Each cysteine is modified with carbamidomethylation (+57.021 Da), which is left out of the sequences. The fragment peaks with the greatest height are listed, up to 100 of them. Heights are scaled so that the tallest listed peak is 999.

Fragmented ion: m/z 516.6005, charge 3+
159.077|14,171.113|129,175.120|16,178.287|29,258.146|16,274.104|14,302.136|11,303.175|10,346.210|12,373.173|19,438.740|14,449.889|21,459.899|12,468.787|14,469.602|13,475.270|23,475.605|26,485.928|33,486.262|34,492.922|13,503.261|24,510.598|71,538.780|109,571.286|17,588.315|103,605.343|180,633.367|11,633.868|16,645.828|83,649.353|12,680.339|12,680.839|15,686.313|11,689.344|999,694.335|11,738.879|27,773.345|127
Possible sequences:
1. AVSDVAERDPGYLR, probability 99%
Modifications: none; Elemental formula: C66H106N20O23; Calculated mass: 1546.7740 Da; Mass error: +3.7 ppm; Explained intensity: 81%; Backbone bonds with an ion: 9 of 13; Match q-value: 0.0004; Source protein: Exodeoxyribonuclease 10 (exoX, P0AEK0); Location: 183-196; Taxon: Escherichia coli; Observed mass: 1546.780 Da; Order not fixed by the main ion series: R8-D9, P10-L13
Interpreted peaks: 175.120 = y1 +R, 605.343 = y5, 303.175 = y5++, 438.740 = y7++ +RD, 503.261 = y8++ +E, 538.780 = y9++ +A, 588.315 = y10++ +V, 645.828 = y11++ +D, 689.344 = y12++ +S, 459.899 = y12+++, 738.879 = y13++ +V, 492.922 = y13+++, 171.113 = b2 +AV, 258.146 = b3 +S, 373.173 = b4 +D, 680.339 = y12-H2O++, 510.598 = precursor-H2O+++, 302.136 = internal VSD, 680.839 = y12-H2O++ isotope

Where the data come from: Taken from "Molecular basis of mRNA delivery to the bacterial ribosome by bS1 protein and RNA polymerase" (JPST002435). The sample analysed here came from Escherichia coli. Digest: trypsin. Spectra from Orbitrap Fusion Lumos, fragmentation method HCD.